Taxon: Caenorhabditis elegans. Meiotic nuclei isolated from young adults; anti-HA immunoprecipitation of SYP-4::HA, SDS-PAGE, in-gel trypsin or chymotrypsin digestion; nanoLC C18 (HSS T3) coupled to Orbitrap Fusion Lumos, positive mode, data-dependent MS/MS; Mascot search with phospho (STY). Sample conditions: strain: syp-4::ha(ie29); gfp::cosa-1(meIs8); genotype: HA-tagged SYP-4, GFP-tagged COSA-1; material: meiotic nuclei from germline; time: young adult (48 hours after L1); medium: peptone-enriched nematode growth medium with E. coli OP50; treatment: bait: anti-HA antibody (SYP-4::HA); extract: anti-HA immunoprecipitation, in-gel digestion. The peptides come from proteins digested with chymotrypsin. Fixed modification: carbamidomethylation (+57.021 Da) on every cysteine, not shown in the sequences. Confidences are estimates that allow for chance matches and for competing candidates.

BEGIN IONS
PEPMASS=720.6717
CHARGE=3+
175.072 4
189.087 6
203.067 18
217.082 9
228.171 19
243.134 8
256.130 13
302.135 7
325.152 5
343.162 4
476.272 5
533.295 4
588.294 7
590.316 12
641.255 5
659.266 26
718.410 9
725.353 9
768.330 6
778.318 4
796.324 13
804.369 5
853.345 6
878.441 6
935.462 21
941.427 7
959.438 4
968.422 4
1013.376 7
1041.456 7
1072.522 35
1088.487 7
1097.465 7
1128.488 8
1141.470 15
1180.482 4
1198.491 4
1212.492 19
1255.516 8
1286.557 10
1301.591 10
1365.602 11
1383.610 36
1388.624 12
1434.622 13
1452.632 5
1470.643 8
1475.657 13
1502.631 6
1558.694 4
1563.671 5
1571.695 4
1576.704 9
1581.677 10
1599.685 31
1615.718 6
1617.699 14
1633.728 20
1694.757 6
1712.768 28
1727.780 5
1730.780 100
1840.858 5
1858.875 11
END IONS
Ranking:
1. SDVKPGTSSGGDHGCKGGKSEL [0.99]
Mods: only the fixed ones | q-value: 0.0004 | Species: Caenorhabditis elegans | Order not shown by the fragments: S1-D2, G10-D12, K19-L22
Labelled peaks: y4 476.272, y5 533.295, y6 590.316, y7 718.410, y8 878.441, y9 935.462, y10 1072.522, y13 1301.591, y14 1388.624, y15 1475.657, y16 1576.704, y17 1633.728, y18 1730.780, y19 1858.875, b2 203.067, b3 302.135, b12 1088.487, y2-H2O 243.134, y16-H2O 1558.694, y17-H2O 1615.718, y18-H2O 1712.768, y19-H2O 1840.858, b20-H2O++ 941.427, a2 175.072, internal TS 189.087, internal SE 217.082, internal VK 228.171, internal PGT 256.130, internal PGTS 343.162